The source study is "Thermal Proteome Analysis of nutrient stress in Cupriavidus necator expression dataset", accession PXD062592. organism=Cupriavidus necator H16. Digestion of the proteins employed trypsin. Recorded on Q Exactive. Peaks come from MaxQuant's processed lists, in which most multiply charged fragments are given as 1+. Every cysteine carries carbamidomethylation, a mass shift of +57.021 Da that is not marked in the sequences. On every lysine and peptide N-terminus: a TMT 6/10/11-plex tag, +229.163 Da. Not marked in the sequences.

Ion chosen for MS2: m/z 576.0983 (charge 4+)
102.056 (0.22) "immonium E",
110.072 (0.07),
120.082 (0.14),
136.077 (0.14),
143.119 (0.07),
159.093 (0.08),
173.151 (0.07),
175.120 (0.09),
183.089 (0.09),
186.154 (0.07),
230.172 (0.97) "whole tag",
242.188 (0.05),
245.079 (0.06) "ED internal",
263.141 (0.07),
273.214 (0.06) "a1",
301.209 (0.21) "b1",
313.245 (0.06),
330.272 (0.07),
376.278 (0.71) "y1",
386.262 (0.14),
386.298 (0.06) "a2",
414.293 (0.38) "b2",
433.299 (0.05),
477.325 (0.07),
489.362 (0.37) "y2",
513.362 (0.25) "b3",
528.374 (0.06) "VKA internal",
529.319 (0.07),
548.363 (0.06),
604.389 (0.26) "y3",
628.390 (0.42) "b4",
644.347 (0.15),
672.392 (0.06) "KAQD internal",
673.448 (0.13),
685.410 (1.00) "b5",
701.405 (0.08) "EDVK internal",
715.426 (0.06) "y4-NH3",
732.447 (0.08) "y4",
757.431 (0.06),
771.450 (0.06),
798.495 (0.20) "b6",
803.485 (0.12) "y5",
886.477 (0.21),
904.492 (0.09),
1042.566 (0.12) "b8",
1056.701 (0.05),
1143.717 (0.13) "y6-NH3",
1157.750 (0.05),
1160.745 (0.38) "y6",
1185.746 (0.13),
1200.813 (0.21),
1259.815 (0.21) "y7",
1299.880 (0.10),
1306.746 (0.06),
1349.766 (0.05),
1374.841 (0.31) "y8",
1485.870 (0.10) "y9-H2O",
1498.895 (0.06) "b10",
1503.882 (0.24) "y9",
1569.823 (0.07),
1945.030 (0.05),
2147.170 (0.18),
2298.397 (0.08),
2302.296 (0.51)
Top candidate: AIVDGLEDVKAQDIK
Estimated confidence: 0.99
Next best: n/a
Modified residues: only the fixed ones
Molecular formula: C94[13C]12H180N21[15N]3O31
Theoretical neutral mass: 2300.3560 Da
Error: +3.5 ppm
Backbone bonds with an ion: 14 of 14
Protein match: Ribosomal silencing factor RsfS (rsfS, Q0KD63)
Order taken from the database: none